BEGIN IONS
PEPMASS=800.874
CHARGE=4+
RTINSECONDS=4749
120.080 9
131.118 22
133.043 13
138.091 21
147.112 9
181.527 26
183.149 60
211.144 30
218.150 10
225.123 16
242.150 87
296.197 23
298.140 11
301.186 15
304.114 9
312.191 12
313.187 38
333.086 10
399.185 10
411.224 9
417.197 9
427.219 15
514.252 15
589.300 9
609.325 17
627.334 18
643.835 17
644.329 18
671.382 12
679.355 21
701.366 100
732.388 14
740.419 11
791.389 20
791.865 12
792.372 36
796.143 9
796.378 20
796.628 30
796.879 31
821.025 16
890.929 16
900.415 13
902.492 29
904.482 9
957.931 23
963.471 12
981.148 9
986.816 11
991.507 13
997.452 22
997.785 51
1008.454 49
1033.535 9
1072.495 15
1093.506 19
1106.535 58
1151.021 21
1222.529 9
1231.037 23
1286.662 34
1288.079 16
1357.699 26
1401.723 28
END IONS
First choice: PLTDSILC[+57.0215]DGLTDAFHNC[+57.0215]HMGITAENVAK
Estimated confidence: 99%
Cleavages seen: 17 of 28
Protein: Acetyl-CoA acetyltransferase, cytosolic (ACAT2, Q9BWD1)
Taxon: Homo sapiens
Observed mass: 3199.467 Da
Termini: one end was not made by the enzyme
Order taken from the database: P1-L2, A14-H19, G21-I22, T23-V27
Annotation: 183.149 is a2, 997.785 is y27^3+ iso1, 1008.454 is y18^2+, 796.879 is precursor-18^4+ iso2, 211.144 is b2, 796.628 is precursor-18^4+ iso1, 902.492 is y9, 1231.037 is y22^2+, 957.931 is y17^2+, 997.452 is y27^3+, 1151.021 is y21^2+, 796.378 is precursor-18^4+, 1093.506 is y20^2+, 627.334 is b6, 609.325 is b6-18, 821.025 is y22^3+, 514.252 is b5, 1072.495 is b10, 427.219 is b4, 732.388 is y7, 900.415 is y16^2+, 133.043 is immonium C(cam), 312.191 is b3, 740.419 is b7, 333.086 is C[+57.0215]DG internal, 218.150 is y2, 417.197 is LTDS internal, 1033.535 is y10, 120.080 is immonium F, 304.114 is TDS internal, 1222.529 is y22-17^2+, 147.112 is y1

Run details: The biological source of the sample is Homo sapiens. The study improves an in vivo crosslinking mass spectrometry workflow using the azide-tagged crosslinker DSBSO, combining affinity enrichment on DBCO magnetic beads with size exclusion chromatography to map protein-protein interactions. Whole K562 cells or their nuclear extracts were crosslinked in replicates, and several SEC fractions per sample were analysed by LC-MS. Sample details: strain: K562; material: whole cells; treatment: in vivo crosslinking with DSBSO; dose: 2 mM DSBSO; extract: DBCO bead affinity enrichment of crosslinked peptides, size exclusion fractionation; fraction: SEC fraction 9. Cleavage enzyme: trypsin. Precursors were fragmented using HCD; instrument: Orbitrap Eclipse.